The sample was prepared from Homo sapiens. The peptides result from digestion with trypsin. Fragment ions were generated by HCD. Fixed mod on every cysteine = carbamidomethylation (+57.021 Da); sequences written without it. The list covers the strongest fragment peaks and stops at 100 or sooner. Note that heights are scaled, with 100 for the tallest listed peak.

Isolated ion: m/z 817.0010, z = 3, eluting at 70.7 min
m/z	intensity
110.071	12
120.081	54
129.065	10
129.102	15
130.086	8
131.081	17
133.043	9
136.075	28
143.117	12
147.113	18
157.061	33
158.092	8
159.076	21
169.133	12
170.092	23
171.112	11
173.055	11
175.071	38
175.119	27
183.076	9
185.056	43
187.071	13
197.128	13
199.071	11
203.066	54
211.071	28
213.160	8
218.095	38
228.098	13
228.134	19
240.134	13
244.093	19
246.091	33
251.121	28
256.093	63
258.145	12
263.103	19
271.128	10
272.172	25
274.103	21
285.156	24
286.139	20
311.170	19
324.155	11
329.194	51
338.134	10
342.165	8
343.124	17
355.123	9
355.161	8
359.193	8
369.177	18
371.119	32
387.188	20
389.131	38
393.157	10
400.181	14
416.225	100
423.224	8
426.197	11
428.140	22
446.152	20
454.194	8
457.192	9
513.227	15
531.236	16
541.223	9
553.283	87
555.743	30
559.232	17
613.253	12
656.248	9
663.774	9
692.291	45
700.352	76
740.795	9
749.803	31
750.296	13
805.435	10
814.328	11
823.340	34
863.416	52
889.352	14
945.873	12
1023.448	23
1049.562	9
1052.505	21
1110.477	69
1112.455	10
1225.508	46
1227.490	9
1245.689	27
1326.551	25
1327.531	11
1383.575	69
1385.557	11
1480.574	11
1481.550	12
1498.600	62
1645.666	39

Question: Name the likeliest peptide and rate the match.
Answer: N(+0.98)SADGLNMFDGTDSCYFHSGPR
Confidence: 99%

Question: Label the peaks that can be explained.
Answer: y4 = 416.225, y5 = 553.283, y6 = 700.352, y12 = 1383.575, y9 = 1110.477, b3-H2O = 256.093, y13 = 1498.600, b2 = 203.066, immonium F = 120.081, y7 = 863.416, y3 = 329.194, y10 = 1225.508, y12++ = 692.291, b2-H2O = 185.056, y14 = 1645.666, int NM-CO = 218.095, a2 = 175.071, b4 = 389.131, y14++ = 823.340, int NM = 246.091, b4-H2O = 371.119, y13++ = 749.803, y9++ = 555.743, immonium Y = 136.075, y1 = 175.119, y2 = 272.172, y11 = 1326.551, int GLN = 285.156, y8 = 1023.448, b5-H2O = 428.140, b3 = 274.103, int SA = 159.076, int DGL = 286.139, b5 = 446.152, int LN = 228.134, int FD = 263.103, int ADG = 244.093, int SA-CO = 131.081, b6 = 559.232, int DGLN = 400.181, int AD = 187.071, int GL-CO = 143.117, y10++ = 613.253, immonium H = 110.071, y16++ = 945.873, int GL = 171.112, int DG = 173.055, y14-H2O++ = 814.328, int NMF = 393.157, immonium C(cam) = 133.043, b7-NH3 = 656.248, b6-H2O = 541.223, y13-H2O++ = 740.795, y11++ = 663.774, y6-NH3++ = 342.165, y1-NH3 = 158.092

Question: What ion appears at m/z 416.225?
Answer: The signal at m/z 416.225 corresponds to y4, namely the last 4 residues (SGPR), charge 1+.